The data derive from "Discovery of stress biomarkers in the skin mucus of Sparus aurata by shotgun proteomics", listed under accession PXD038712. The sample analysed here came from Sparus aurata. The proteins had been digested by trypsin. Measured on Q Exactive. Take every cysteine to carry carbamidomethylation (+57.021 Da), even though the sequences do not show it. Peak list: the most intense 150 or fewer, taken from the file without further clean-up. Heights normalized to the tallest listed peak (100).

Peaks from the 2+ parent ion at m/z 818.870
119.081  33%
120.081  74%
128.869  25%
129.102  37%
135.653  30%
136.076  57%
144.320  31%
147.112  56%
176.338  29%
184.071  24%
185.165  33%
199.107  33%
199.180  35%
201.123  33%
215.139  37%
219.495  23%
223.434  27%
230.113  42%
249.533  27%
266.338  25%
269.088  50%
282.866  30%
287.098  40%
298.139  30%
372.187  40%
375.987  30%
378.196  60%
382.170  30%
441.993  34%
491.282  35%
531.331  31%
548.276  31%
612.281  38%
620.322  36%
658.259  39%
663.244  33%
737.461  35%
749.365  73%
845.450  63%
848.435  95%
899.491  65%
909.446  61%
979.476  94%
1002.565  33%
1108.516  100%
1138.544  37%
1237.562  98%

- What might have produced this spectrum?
  GDGGLEEMVEELSSGK, probability 0.99

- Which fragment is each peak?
  y1-H2O+ (129.102); y1+ (147.112); b4-H2O+ (269.088); b4+ (287.098); y4+ (378.196); b5-H2O+ (382.170); y5+ (491.282); y6+ (620.322); b7+ (658.259); y7+ (749.365); y8+ (848.435); y9+ (979.476); y10+ (1108.516); y11+ (1237.562)

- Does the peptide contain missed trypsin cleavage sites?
  Zero missed sites.

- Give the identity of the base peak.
  m/z 1108.516 is labelled y10+, which refers to the last 10 residues (EMVEELSSGK), charge 1+.